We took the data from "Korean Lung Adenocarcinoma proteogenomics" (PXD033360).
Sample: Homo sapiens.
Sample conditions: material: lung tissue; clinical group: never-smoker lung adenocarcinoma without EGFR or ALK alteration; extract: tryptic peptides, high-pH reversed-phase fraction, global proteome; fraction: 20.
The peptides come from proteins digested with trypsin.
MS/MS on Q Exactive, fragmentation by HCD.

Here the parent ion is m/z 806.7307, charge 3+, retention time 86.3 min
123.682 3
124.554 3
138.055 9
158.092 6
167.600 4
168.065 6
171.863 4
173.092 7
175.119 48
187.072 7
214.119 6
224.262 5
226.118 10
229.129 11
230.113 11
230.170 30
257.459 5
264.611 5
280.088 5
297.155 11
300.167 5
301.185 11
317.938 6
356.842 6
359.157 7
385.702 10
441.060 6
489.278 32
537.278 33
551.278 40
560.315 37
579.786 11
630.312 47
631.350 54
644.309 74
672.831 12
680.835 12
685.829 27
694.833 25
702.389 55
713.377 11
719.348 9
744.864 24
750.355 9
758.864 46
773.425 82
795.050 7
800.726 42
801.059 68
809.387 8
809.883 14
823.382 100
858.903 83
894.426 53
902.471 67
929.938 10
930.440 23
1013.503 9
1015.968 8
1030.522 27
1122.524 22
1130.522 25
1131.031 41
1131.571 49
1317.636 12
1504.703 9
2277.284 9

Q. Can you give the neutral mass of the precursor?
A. First m/z − 1.00728, then × 3: 2417.170 Da.

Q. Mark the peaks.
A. 175.119: y1, 489.278: y5, 560.315: y6, 631.350: y7, 702.389: y8, 773.425: y9, 902.471: y10, 1030.522: y11, 1131.571: y12, 1317.636: y14, 301.185: b3²⁺, 551.278: b8²⁺, 579.786: b9²⁺, 644.309: b10²⁺, 694.833: b11²⁺, 758.864: b12²⁺, 823.382: b13²⁺, 858.903: b14²⁺, 894.426: b15²⁺, 929.938: b16²⁺, 1122.524: b21²⁺, 158.092: y1-NH3, 229.129: y2-NH3, 300.167: y3-NH3, 1013.503: y11-NH3, 713.377: b4-NH3, 385.702: b5-NH3²⁺, 685.829: b11-H2O²⁺, 750.355: b12-NH3²⁺, 800.726: parent-H2O³⁺, 801.059: parent-NH3³⁺, 173.092: int. AT, 187.072: int. EG, 214.119: int. AAA, 230.113: int. TQ, 359.157: int. ETQ, 230.170: intact tag

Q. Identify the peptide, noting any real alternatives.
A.
  (tmt)-SQREGQGEGETQEAAAATAAAR	very high

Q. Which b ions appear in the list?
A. b3, b8, b9, b10, b11, b12, b13, b14, b15, b16 and b21.

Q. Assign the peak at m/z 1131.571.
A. That's y12 at m/z 1131.571, in other words the last 12 residues (TQEAAAATAAAR), charge 1+.

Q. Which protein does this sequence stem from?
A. Epiplakin (EPPK1, P58107), residues 3678 to 3699.